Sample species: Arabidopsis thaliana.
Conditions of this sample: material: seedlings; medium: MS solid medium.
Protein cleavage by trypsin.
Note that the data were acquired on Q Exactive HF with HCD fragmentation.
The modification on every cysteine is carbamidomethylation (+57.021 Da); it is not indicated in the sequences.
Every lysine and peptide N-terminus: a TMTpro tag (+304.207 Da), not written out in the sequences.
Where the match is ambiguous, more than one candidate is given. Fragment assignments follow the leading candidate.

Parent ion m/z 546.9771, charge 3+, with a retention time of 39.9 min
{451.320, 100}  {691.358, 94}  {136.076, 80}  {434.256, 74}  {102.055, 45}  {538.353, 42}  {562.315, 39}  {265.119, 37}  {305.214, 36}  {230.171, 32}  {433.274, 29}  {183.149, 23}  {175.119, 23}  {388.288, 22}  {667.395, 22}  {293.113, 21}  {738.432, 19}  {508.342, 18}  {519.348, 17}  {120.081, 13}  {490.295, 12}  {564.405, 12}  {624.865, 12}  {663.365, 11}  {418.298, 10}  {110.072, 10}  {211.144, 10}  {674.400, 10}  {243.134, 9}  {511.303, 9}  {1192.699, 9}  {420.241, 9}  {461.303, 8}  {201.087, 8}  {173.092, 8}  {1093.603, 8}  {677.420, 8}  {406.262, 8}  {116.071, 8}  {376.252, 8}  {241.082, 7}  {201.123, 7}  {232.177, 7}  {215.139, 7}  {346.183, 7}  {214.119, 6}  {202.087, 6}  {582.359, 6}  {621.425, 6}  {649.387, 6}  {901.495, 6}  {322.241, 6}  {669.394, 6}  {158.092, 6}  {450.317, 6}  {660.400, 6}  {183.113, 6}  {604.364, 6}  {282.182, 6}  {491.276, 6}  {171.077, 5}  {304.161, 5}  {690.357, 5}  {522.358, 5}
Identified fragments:
ion	m/z
y1	451.320
b3	691.358
Imm-E	102.055
y2	538.353
b2	562.315
intact tag	305.214
b1	433.274
y3	667.395
y4	738.432
a3	663.365
y3-H2O	649.387
b5	901.495
internal PLA	282.182
Proposed sequence: QEEPLAESK
Conf.: near certain
Precursor error: -1.6 ppm
Explained intensity: 41%
Bonds covered: 7 of 8
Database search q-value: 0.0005
Precursor neutral mass: 1637.909 Da